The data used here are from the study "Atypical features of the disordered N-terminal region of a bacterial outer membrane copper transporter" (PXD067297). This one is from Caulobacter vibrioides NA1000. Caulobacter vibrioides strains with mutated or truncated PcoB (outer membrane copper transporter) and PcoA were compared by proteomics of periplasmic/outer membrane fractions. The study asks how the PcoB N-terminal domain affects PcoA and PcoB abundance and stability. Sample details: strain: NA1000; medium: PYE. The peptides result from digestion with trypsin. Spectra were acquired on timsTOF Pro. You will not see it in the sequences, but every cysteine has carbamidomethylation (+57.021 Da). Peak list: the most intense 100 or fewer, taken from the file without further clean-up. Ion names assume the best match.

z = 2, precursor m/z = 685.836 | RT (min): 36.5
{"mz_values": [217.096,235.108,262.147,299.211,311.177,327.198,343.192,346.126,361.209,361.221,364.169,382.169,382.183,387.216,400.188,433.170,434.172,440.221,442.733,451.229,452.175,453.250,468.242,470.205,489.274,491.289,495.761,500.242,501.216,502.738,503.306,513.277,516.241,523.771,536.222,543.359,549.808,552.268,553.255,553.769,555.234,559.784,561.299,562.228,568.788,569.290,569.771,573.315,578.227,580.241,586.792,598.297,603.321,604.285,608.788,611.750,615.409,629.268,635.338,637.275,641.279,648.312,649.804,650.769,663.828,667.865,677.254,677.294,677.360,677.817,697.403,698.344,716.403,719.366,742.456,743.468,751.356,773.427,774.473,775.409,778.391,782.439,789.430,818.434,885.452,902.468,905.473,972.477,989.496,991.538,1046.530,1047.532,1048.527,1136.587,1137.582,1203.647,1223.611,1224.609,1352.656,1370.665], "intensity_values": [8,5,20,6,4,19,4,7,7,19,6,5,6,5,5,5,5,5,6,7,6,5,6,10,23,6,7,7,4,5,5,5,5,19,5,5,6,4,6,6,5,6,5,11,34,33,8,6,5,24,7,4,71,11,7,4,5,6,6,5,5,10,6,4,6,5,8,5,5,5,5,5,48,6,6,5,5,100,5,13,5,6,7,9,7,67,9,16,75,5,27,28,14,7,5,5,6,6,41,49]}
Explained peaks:
- y2+ +SR, 262.147
- y3+ +V, 361.221
- y4+ +Q, 489.274
- y5+ +N, 603.321
- y6+ +L, 716.403
- y7+ +G, 773.427
- y7++, 387.216
- y8+ +E, 902.468
- y9+ +S, 989.496
- y10+ +F, 1136.587
- y10++, 568.788
- y11+ +S, 1223.611
- b2+ +FS, 235.108
- b3+ +F, 382.183
- y8-NH3+, 885.452
- y8-H2O++, 442.733
- y9-NH3+, 972.477
- y10-H2O++, 559.784
- b2-H2O+, 217.096
- b3-H2O+, 364.169
- b5-H2O+, 580.241
- parent+, 1370.665
- y10++ iso1, 569.290
- y10+ iso1, 1137.582
- y11+ iso1, 1224.609
Proposed sequence: FSFSEGLNQVSR - very strong, 99%
Modifications: none
Theoretical neutral mass: 1369.6626 Da
Bonds covered: 10 of 11
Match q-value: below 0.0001
From protein: AcrB-family cation/multidrug efflux pump (CCNA_02809, A0A0H3CBK5)
Location: 837-848
Organism: Caulobacter vibrioides
Measured neutral mass: 1369.657 Da